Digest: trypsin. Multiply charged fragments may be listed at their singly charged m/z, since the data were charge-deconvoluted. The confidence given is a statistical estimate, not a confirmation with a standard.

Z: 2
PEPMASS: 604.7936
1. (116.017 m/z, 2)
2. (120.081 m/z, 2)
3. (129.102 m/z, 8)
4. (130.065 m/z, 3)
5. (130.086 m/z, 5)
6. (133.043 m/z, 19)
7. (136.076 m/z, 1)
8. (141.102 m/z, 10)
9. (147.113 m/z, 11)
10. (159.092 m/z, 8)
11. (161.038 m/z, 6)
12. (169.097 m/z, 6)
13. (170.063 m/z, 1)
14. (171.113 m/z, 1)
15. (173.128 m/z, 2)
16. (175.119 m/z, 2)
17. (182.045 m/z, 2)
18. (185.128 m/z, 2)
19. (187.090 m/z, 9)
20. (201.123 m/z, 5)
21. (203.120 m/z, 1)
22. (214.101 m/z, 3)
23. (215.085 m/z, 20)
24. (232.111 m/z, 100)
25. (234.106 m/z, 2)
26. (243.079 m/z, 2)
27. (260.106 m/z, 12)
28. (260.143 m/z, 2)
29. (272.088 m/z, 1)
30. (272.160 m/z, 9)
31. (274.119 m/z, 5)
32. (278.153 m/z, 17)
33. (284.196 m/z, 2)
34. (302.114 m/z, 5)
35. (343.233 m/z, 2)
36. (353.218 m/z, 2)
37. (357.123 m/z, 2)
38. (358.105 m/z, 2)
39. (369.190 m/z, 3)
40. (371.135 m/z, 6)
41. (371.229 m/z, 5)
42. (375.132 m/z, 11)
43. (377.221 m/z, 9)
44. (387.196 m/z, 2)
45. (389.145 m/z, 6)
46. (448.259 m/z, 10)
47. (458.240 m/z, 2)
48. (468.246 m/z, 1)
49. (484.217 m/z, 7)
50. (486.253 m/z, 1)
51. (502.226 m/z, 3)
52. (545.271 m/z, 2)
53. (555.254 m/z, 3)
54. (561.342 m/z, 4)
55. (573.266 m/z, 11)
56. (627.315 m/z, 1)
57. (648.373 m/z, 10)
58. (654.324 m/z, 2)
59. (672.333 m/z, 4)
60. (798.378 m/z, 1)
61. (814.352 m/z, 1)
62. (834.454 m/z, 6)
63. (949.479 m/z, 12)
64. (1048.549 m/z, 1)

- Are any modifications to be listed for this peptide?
  Yes, record carbamidomethylation on C1.

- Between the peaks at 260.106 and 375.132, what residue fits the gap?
  Difference 115.026, in line with aspartate (D) (residue mass 115.027).

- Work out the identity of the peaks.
  a(2) = 232.111; a(1) = 133.043; y(2) = 278.153; y(8) = 949.479; b(2) = 260.106; b(3) = 375.132; y(1) = 147.113; y(4) = 448.259; y(6) = 648.373; y(3) = 377.221; int. SLA = 272.160; W immonium = 159.092; y(1)-H2O = 129.102; int. DWS-H2O = 371.135; y(7) = 834.454; int. DWS = 389.145; y(1)-NH3 = 130.086; int. DW = 302.114; int. SL = 201.123; int. SLAV = 371.229; int. WS = 274.119; y(5) = 561.342; int. DWSL = 502.226; y(2)-H2O = 260.143; int. WSLA = 458.240; int. SL-CO = 173.128; b(3)-H2O = 357.123; int. LAV = 284.196; int. LA = 185.128; b(7)-H2O = 814.352; int. AV = 171.113; y(9) = 1048.549

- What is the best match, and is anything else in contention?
  C(+57.02)VDWSLAVMK, secure, 99%